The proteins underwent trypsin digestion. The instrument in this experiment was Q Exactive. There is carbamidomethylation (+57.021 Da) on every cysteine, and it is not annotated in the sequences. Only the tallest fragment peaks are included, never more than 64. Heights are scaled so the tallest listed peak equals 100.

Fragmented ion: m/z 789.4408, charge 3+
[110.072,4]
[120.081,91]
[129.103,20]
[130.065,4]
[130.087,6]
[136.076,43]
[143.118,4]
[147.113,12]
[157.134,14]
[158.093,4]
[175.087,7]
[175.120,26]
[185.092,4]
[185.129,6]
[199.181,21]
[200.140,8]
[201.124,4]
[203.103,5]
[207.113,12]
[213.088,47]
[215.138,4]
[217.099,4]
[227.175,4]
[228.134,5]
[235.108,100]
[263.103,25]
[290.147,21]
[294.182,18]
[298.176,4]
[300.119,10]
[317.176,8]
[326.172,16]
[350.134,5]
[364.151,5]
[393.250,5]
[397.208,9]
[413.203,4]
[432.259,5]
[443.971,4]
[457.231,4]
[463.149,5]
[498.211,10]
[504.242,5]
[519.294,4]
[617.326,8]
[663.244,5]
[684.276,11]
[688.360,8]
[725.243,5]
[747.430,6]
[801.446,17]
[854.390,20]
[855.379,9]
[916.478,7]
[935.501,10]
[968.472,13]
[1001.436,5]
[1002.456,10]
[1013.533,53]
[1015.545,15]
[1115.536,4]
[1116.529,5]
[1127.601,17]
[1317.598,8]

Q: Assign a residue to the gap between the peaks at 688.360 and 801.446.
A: Measured gap 113.086 versus residue mass 113.084: a match to leucine or isoleucine (L/I).

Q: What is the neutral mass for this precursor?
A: The calculation (m/z − 1.00728) × 3 returns 2365.301 Da.

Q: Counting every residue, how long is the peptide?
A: It has 21 residues.

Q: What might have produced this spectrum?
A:
  NIKYPLVSPDIIPDIAIVDDR (confidence 0.99)

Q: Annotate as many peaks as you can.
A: Imm-Y at 136.08 | y1-NH3 at 158.09 | y1 at 175.12 | a2 at 200.14 | b2 at 228.13 | y2 at 290.15 | internal SPD at 300.12 | internal PDI at 326.17 | internal PDIA at 397.21 | internal SPDI at 413.20 | y4 at 504.24 | b4 at 519.29 | y5 at 617.33 | y6 at 688.36 | y7 at 801.45 | y8 at 916.48 | y9 at 1013.53 | b10 at 1127.60
Further peaks fit a co-eluting peptide: DFSDFSEMDIVFK, 2+, precursor 790.36. Ions: y1 at 147.11 | b2 at 263.10 | y2 at 294.18 | b3 at 350.13 | y3 at 393.25 | y8 at 968.47 | y11 at 1317.60